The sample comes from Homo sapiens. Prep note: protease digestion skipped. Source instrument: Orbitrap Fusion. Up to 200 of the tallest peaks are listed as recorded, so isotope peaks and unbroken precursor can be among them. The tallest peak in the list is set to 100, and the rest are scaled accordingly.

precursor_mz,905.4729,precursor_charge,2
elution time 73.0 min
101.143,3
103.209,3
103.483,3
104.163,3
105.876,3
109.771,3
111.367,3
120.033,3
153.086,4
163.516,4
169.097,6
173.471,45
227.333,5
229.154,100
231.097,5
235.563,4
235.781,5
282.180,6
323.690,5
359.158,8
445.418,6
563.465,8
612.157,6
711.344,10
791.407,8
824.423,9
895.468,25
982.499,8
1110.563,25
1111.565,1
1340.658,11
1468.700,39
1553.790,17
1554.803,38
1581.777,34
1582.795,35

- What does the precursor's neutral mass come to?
  1808.931 Da. Working: subtract the proton mass 1.00728 from the m/z, then multiply by 2.

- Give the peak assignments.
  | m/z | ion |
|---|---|
| 229.154 | y2 |
| 711.344 | b5 |
| 824.423 | b6 |
| 895.468 | b7 |
| 982.499 | b8 |
| 1110.563 | b10 |
| 1340.658 | b12 |
| 1468.700 | b13 |
| 1581.777 | b14 |
| 791.407 | b14²⁺ |
| 1553.790 | a14 |
| 231.097 | int(TE) |
| 359.158 | int(TEQ) |
| 1111.565 | b10 iso1 |

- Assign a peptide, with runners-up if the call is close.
  1. IYRYDLASGATEQLPL 0.99

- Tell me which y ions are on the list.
  y2.

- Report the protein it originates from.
  Sortilin-related receptor (SORL1, Q92673), residues 769 to 784.

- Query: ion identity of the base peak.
  Ion: y2. m/z: 229.154. Corresponds to the last 2 residues (PL), charge 1+.

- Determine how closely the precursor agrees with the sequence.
  Calculated m/z 905.4727 implies an error of +0.2 ppm.